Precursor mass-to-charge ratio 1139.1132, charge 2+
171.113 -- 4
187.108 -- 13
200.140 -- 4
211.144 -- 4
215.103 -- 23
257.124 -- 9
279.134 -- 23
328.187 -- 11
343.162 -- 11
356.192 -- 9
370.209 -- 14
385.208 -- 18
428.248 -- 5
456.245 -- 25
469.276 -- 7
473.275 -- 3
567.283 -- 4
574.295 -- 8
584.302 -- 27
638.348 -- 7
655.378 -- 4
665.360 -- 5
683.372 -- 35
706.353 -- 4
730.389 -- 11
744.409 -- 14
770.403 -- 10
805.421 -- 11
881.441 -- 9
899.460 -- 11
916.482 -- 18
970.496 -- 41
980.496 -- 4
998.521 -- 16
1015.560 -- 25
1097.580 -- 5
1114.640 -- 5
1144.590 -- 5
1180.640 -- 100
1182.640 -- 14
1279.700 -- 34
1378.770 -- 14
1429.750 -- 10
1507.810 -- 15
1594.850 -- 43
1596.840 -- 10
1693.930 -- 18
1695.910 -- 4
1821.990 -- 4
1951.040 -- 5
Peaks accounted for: 744.409 [y7+]; 970.496 [y9+]; 1180.640 [y11+]; 1279.700 [y12+]; 1378.770 [y13+]; 1507.810 [y14+]; 1594.850 [y15+]; 1693.930 [y16+]; 1821.990 [y17+]; 215.103 [b2+]; 328.187 [b3+]; 385.208 [b4+]; 456.245 [b5+]; 584.302 [b6+]; 683.372 [b7+]; 770.403 [b8+]; 899.460 [b9+]; 998.521 [b10+]; 1097.580 [b11+]; 567.283 [b6-NH3+]; 665.360 [b7-H2O+]; 881.441 [b9-H2O+]; 980.496 [b10-H2O+]; 187.108 [a2+]; 428.248 [a5+]; 655.378 [a7+]; 171.113 [int(LG)]; 211.144 [int(PL)]; 257.124 [int(GAQ)]; 356.192 [int(GAQV)]; 370.209 [int(LGAQ)]; 574.295 [int(PLPEH)]
Peptide: DVLGAQVSEVVPLPEHGVSVVF [almost certain, 99%]
Formula: C104H165N25O32 | Theoretical neutral mass: 2276.2052 Da | Matched intensity: 76% | Bond coverage: 12 of 21 | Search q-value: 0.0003 | Taxon: Mus musculus | Specificity: one end was not made by the enzyme | Residues whose order the peaks leave open: D1-V2, P12-L13, P14-E15, H16-F22

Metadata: The sample was taken from Mus musculus. Sample conditions: material: brain. Digestion of the proteins employed trypsin. Acquired on Q Exactive.